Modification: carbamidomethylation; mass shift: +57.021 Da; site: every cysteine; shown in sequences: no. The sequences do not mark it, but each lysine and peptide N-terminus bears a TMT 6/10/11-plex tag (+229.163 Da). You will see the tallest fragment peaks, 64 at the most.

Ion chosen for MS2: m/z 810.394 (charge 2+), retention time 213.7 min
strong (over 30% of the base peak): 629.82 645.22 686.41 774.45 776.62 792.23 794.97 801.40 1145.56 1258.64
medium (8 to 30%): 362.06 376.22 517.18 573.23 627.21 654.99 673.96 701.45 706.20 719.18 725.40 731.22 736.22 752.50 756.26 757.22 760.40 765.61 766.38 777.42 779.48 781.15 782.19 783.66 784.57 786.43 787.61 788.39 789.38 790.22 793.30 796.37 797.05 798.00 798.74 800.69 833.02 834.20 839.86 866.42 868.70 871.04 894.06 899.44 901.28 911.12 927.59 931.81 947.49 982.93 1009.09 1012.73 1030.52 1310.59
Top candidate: TDINLDEDILDD
Certainty: high
Modifications: only the fixed ones | Molecular formula: C65[13C]4H111N14[15N]O29 | Explained intensity: 18% | Cleavages seen: 6 of 11 | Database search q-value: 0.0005 | Stretches of unproven order: T1-N4, L10-D12
Peak labels:
y3 362.06
y6 719.18
b5 786.43
b5 isotope 787.61
p-H2O++ 801.40
y7 834.20
y8 947.49
b7 1030.52
b8 1145.56
b9 1258.64

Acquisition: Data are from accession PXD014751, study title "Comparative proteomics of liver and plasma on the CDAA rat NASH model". Sample origin: Rattus norvegicus. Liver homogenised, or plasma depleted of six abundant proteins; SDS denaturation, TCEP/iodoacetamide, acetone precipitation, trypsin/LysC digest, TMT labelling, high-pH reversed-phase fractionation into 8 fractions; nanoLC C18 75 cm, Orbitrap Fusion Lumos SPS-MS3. Sample details: strain: Han Wistar (RjHan:WI); time: 12 weeks on diet; diet: CDAA and CSAA animals mixed in one TMT plex. Peptides were generated by digestion with trypsin. Fragment spectra were generated by CID and measured on Orbitrap Fusion Lumos. Expect fragment mass errors of up to 0.5 m/z.